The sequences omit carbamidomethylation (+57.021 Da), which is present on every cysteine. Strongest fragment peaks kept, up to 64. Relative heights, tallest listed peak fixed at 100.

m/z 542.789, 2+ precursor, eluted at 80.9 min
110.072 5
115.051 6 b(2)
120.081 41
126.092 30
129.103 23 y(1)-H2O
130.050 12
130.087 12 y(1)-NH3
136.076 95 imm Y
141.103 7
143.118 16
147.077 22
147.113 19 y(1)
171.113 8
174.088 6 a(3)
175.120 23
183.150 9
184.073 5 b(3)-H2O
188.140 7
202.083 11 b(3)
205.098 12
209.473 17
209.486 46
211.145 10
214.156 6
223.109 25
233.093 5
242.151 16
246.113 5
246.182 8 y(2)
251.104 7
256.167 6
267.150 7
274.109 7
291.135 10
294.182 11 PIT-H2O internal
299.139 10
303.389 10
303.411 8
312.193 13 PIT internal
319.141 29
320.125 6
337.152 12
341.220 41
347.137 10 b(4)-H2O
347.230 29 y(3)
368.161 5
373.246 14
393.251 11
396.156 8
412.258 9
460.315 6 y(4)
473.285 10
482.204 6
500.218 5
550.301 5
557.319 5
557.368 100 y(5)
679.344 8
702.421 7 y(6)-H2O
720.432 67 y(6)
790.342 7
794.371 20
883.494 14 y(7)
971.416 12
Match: GGSYYPITVK
ID confidence: 99%
Modifications: none; Chemical formula: C51H77N11O15; Intensity explained: 42%; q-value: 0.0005; From protein: Probable methylcrotonoyl-CoA carboxylase beta chain, mitochondrial (Mccc2, Q9V9A7); Taxon: Drosophila melanogaster; Neutral mass: 1083.563 Da; Residues the ladder does not order: none

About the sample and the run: In terms of species, the sample is from Drosophila melanogaster. The sample was digested using trypsin. Which fragmentation method? HCD.